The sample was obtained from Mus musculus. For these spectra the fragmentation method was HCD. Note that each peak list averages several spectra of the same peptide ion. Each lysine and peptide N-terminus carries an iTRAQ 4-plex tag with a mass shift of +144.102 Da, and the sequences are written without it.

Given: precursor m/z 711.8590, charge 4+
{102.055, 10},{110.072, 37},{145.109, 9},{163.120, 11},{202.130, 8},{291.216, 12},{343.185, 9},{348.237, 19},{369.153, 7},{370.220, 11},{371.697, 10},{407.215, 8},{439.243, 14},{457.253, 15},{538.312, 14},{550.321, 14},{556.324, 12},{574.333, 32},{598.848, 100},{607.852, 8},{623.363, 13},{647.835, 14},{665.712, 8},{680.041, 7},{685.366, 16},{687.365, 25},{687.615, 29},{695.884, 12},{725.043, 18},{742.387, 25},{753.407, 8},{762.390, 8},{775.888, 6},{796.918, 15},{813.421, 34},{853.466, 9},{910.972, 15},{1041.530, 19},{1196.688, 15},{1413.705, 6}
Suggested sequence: GPASVEGALDLSDGHPPSKS[+79.9663]PEGK
Confidence: 80%
Other possibilities: GPASVEGALDLSDGHPPS[+79.9663]KSPEGK, probability 20%
Same sequence; the site is what is uncertain.
Protein: Centrosomal protein 43 (Cep43, Q66JX5)
Protein positions: 141-164
Organism: Mus musculus
Annotated peaks for the first candidate: 102.055 = E immonium; 110.072 = H immonium; 145.109 = tag ion; 202.130 = b1; 291.216 = y1; 348.237 = y2; 370.220 = b3; 439.243 = b4-H2O; 457.253 = b4; 538.312 = b5-H2O; 550.321 = y8-H3PO4(2+); 556.324 = b5; 574.333 = y4; 598.848 = y9-H3PO4(2+); 647.835 = y9(2+); 685.366 = b6; 687.365 = p-H3PO4(4+); 687.615 = p-H3PO4(4+) iso1; 695.884 = y11-H3PO4(2+); 742.387 = b7; 753.407 = y12-H3PO4(2+); 775.888 = b15(2+); 796.918 = y13-H3PO4(2+); 813.421 = b8; 853.466 = y14-H3PO4(2+); 910.972 = y15-H3PO4(2+); 1041.530 = b10; 1196.688 = y9-H3PO4; 1413.705 = b14